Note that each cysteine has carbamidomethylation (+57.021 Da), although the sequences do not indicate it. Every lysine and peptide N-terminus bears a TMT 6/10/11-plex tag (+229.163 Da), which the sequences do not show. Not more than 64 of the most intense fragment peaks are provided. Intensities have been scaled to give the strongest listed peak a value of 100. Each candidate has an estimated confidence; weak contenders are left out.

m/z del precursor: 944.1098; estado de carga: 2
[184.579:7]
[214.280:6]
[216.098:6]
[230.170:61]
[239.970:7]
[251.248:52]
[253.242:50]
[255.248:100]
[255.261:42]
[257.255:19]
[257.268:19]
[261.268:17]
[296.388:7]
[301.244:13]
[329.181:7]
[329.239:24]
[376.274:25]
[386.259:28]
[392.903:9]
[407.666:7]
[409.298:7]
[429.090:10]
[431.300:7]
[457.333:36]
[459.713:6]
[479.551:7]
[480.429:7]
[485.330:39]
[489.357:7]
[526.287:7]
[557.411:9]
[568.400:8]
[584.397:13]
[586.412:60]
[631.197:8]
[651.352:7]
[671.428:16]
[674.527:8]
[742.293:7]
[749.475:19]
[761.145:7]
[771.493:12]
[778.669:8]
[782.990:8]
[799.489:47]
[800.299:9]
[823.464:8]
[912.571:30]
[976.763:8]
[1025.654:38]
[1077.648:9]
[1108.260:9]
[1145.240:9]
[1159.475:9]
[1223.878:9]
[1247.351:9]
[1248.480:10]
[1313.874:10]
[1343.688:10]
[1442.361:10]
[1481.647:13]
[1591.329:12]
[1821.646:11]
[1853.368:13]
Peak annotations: 230.170: whole tag, 301.244: a1, 329.181: internal-SQI, 329.239: b1, 376.274: y1, 386.259: b2, 457.333: a3, 485.330: b3, 489.357: y2, 568.400: y3-H2O, 584.397: b4, 586.412: y3, 671.428: b5, 749.475: y4, 771.493: a6, 799.489: b6, 912.571: b7, 1025.654: b8
Candidate: VGVVSQILIYPLK
Reliability: near certain, 99%
Formula: C85[13C]8H157N17[15N]2O21
Calculated mass: 1886.2011 Da
Share of listed intensity explained: 43%
Bonds covered: 12 of 12
From protein: Mitochondrial amidoxime-reducing component 1-like (A0A3Q2DTL8)
Location: 47-59
Organism: Cyprinodon variegatus
Observed mass: 1886.205 Da
Residues the ladder does not order: none

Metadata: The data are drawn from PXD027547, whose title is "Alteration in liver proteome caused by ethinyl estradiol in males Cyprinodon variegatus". The origin of the sample is Cyprinodon variegatus. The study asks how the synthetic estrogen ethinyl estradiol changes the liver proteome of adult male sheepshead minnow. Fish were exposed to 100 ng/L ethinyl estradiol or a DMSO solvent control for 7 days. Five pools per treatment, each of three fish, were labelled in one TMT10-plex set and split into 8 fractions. Liver proteins extracted in urea/thiourea/CHAPS by sonication, acetone precipitated, trypsin digested, TMT10-plex labelled, pooled, high-pH reversed-phase fractionated into 8 fractions; nanoLC (EASY-nLC) ESI-MS/MS on LTQ Orbitrap Elite. Sample conditions: run type: fraction series; material: liver; sex: male; TMT mix: 5 ethinyl estradiol 100 ng/L pools and 5 solvent control (DMSO) pools; time: 7 days exposure. The peptides result from digestion with trypsin. The instrument used was LTQ Orbitrap Elite.